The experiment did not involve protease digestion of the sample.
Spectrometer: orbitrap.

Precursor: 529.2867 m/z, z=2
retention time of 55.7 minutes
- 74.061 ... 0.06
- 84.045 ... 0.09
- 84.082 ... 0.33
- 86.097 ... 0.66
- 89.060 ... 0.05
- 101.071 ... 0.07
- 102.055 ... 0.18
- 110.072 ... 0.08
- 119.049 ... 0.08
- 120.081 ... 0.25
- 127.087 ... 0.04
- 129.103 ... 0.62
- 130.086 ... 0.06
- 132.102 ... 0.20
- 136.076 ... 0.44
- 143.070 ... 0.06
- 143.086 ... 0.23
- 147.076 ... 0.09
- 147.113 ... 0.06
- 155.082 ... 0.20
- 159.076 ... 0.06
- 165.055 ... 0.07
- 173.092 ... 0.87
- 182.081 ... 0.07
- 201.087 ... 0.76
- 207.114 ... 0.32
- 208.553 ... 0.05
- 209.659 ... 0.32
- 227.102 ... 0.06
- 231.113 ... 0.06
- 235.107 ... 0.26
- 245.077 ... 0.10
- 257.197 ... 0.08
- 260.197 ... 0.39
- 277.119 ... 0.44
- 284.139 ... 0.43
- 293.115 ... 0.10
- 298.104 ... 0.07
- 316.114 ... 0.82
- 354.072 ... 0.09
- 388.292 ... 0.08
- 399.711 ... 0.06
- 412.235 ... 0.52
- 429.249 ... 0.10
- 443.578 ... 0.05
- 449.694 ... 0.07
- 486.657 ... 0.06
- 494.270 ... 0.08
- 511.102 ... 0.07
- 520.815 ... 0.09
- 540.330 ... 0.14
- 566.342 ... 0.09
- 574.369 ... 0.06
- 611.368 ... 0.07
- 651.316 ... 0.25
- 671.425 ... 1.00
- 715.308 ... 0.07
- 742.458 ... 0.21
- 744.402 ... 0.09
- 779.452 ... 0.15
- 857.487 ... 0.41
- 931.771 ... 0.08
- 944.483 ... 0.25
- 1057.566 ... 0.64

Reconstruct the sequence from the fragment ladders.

The precursor's neutral mass is 1056.559 Da, given m/z 529.2867 and charge 2+.

y series | from C-terminus | start H2O + H+ (19.018):
y1 132.102: +113.084 = L/I
y2 260.197: +128.095 = K
y3 388.292: +128.095 = K
y4 574.369: +186.077 = W
y5 671.425: +97.056 = P
y6 742.458: +71.033 = A
y7 857.487: +115.029 = D
The whole peptide (MH+) lies 200.08 above the last y ion, matching perhaps A + E, or C + P (order unknown)

b series, N-terminal end first, starting from the mass of a proton (1.007):
b2 201.087: +200.080 = perhaps A + E, or C + P (order unknown)
b3 316.114: +115.027 = D

The steps fix [200.080 Da]DAPWKKL, where a mass stands for residues that they leave open. L is written for L/I.

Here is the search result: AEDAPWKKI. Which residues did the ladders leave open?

AE weighs 200.080, for the gap of 200.080.
The peptide's calculated mass is 1056.560 Da.

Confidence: confident, 99%
Assignments: 84.045 imm(E-H2O), 84.082 imm(K-NH3), 86.097 imm(L/I), 102.055 imm(E), 132.102 y1, 173.092 a2, 201.087 b2, 245.077 int ED, 257.197 int KK, 260.197 y2, 284.139 int PW, 298.104 b3-H2O, 316.114 b3, 388.292 y3, 412.235 int PWK, 429.249 y7++, 540.330 int PWKK, 574.369 y4, 671.425 y5, 742.458 y6, 857.487 y7, 1057.566 prec